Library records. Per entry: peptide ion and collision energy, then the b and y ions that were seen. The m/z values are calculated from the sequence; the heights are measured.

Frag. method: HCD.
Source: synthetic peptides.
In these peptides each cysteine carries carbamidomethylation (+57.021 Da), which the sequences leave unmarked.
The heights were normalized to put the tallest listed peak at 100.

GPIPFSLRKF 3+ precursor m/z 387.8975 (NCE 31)
155.081	62	b2
268.166	2	b3
294.181	3	y2
325.703	3	y5 2+
365.218	9	b4
399.237	8	y6 2+
447.763	100	y7 2+
450.282	2	y3
504.305	6	y8 2+
563.366	6	y4
650.398	72	y5
797.467	60	y6
894.520	10	y7

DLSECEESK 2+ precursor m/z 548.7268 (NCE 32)
147.113	3	y1
229.118	23	b2
234.145	11	y2
316.150	4	b3
363.187	6	y3
434.671	3	y7 2+
492.230	6	y4
652.261	28	y5
781.303	18	y6
868.335	100	y7

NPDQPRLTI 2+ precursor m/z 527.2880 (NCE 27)
132.102	13	y1
212.103	18	b2
233.150	12	y2
300.197	1	y5 2+
327.130	12	b3
364.227	1	y6 2+
411.217	2	b7 2+
421.740	2	y7 2+
455.188	13	b4
461.741	14	b8 2+
470.267	96	y8 2+
502.335	5	y4
599.388	100	y5
708.342	1	b6
727.446	55	y6
821.426	3	b7
842.473	35	y7
922.474	3	b8
939.526	5	y8

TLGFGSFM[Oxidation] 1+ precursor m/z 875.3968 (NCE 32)
166.053	89	y1
215.139	18	b2
272.160	26	b3
313.122	100	y2
400.154	19	y3
419.229	4	b4
457.175	21	y4
604.244	17	y5
661.265	25	y6
710.351	7	b7

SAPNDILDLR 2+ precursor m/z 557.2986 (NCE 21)
159.076	3	b2
288.203	4	y2
478.264	100	y8 2+
513.783	1	y9 2+
516.314	2	y4
744.425	1	y6
858.468	1	y7
955.521	6	y8

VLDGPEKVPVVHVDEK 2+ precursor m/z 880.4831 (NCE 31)
147.113	3	y1
213.160	6	b2
276.155	18	y2
391.182	30	y3
490.251	24	y4
511.287	15	y9 2+
611.304	6	b6
627.310	36	y5
635.861	15	b12 2+
685.396	3	b13 2+
688.383	6	y12 2+
716.893	52	y13 2+
726.378	12	y6
739.398	12	b7
742.909	36	b14 2+
774.407	21	y14 2+
807.430	18	b15 2+
830.949	15	y15 2+
838.467	33	b8
922.499	100	y8
1021.568	30	y9
1034.588	9	b10
1133.656	27	b11
1149.663	9	y10
1270.715	6	b12
1369.784	9	b13
1375.758	3	y12

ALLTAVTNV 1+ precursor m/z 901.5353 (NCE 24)
185.128	1	b2
232.129	4	y2
298.213	4	b3
333.177	8	y3
399.260	10	b4
432.245	10	y4
470.297	51	b5
503.282	11	y5
569.366	100	b6
604.330	15	y6
670.413	40	b7
717.414	7	y7
784.456	15	b8

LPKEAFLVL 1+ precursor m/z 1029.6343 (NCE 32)
211.144	12	b2
339.239	13	b3
468.282	28	b4
539.319	34	b5
686.387	100	b6
799.471	90	b7
819.497	4	y7
898.540	76	b8
916.550	12	y8

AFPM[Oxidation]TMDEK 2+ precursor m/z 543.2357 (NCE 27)
147.113	2	y1
219.113	10	b2
276.155	11	y2
434.183	100	y7 2+
507.717	3	y8 2+
623.271	4	y5
770.306	3	y6
867.359	38	y7